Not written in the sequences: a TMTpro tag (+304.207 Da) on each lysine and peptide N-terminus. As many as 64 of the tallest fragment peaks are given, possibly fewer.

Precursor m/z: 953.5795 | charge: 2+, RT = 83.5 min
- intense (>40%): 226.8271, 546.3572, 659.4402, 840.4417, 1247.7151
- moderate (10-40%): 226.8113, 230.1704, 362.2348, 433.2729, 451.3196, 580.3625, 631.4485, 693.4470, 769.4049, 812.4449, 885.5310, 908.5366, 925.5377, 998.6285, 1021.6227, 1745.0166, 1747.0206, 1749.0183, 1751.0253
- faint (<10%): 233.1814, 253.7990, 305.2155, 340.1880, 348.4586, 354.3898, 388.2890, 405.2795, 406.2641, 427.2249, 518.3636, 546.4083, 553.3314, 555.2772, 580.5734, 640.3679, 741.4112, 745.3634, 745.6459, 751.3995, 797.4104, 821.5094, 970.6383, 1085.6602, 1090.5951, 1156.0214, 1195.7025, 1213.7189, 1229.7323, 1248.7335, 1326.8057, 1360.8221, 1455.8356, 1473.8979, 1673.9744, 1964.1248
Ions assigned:
305.2155  cleaved tag
340.1880  int. LPE
362.2348  b1
405.2795  a2
433.2729  b2
451.3196  y1
518.3636  a3
546.3572  b3
555.2772  int. PELSQ
580.3625  y2
631.4485  a4
659.4402  b4
693.4470  y3
821.5094  y4
885.5310  b6
908.5366  y5
998.6285  b7
1021.6227  y6
1085.6602  b8
1195.7025  b9-18
1213.7189  b9
1247.7151  y8
1326.8057  b10
1455.8356  b11
1473.8979  y10
Proposed peptides:
1) GALLPELSQIEK (secure)
Cleavages seen: 10 of 11
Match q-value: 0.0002
Protein's organism: Bdellovibrio bacteriovorus
Observed mass: 1905.144 Da

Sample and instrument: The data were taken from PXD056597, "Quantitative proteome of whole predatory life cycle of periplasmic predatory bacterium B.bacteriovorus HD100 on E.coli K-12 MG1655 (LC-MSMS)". The sample was taken from Bdellovibrio bacteriovorus HD100. The protease used was trypsin. Measurements were performed with Orbitrap Fusion Lumos as the instrument.